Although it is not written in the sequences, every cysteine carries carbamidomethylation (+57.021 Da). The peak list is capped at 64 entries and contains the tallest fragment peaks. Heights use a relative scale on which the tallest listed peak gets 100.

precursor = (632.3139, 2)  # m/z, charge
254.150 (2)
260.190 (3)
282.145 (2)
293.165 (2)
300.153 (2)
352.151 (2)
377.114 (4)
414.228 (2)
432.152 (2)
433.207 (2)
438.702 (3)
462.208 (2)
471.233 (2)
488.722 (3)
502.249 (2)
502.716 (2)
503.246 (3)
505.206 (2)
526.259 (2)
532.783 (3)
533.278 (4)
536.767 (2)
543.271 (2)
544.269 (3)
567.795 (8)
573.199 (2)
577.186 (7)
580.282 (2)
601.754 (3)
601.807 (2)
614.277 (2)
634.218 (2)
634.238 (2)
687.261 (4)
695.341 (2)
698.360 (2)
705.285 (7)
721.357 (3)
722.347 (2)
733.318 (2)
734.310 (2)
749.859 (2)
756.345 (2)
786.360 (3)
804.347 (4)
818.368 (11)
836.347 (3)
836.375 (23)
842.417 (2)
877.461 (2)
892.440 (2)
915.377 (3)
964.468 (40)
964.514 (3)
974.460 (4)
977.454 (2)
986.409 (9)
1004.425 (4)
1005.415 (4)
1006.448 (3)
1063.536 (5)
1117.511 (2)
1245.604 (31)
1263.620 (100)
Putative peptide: EAVKDCTEALK [very high]
Mods: only the fixed ones; Formula: C52H90N14O20S; Calculated monoisotopic mass: 1262.6177 Da; Matched intensity: 60%; Source protein: Mitochondrial import receptor subunit TOM34 (Tomm34, Q9CYG7); Protein positions: 245-255; Taxon: Mus musculus; Observed mass: 1262.613 Da
Annotation:
* 836.375 = y7+
* 964.468 = y8+
* 1063.536 = y9+
* 567.795 = y10++
* 300.153 = b3+
* 543.271 = b5+
* 352.151 = b6++
* 804.347 = b7+
* 1004.425 = b9+
* 502.716 = b9++
* 1117.511 = b10+
* 818.368 = y7-H2O+
* 282.145 = b3-H2O+
* 915.377 = b8-H2O+
* 986.409 = b9-H2O+
* 1263.620 = p+
* 414.228 = internal AVKD
* 505.206 = internal KDCT

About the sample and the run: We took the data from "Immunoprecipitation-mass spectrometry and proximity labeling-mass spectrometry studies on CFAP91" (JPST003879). The sample material stems from Mus musculus. The study asks which proteins interact with or lie close to the radial spoke 3 protein CFAP91 in mouse testis and sperm. Testis lysates from wild-type mice and from Cfap91 knockout mice rescued with a CFAP91-BioID2-3xFLAG transgene were immunoprecipitated with anti-FLAG. Sperm from the same genotypes were biotin-labelled and streptavidin pull-downs were analysed by LC-MS/MS. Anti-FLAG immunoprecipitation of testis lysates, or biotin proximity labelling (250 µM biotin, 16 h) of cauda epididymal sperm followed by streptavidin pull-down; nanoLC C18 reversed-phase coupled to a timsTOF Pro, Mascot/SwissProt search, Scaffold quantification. Conditions of this sample: method: nanoLC-MS/MS, timsTOF Pro. Proteins were subjected to digestion with trypsin.